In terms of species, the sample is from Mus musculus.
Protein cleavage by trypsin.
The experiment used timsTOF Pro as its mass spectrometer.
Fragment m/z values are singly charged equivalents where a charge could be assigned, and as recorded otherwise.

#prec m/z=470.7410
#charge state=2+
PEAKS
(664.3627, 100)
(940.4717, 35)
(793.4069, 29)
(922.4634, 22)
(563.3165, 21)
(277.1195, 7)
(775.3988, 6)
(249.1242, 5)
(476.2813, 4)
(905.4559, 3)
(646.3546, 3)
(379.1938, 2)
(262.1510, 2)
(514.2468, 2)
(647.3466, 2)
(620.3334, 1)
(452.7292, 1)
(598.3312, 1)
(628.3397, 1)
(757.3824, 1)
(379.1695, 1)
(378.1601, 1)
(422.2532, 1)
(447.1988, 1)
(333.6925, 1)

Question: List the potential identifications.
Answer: {"FETSK[hydroxyisobutyryl]SR": "strong, 90%"}

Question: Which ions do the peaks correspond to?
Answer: a2+ (249.1242); y2+ (262.1510); b2+ (277.1195); b3+ (378.1601); y3+ (476.2813); y4+ (563.3165); y5-H2O+ (646.3546); y5-NH3+ (647.3466); y5+ (664.3627); y6-H2O+ (775.3988); y6+ (793.4069); p+ (940.4717)

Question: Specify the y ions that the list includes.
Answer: y2, y3, y4, y5 and y6.

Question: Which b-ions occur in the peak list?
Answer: b2 and b3.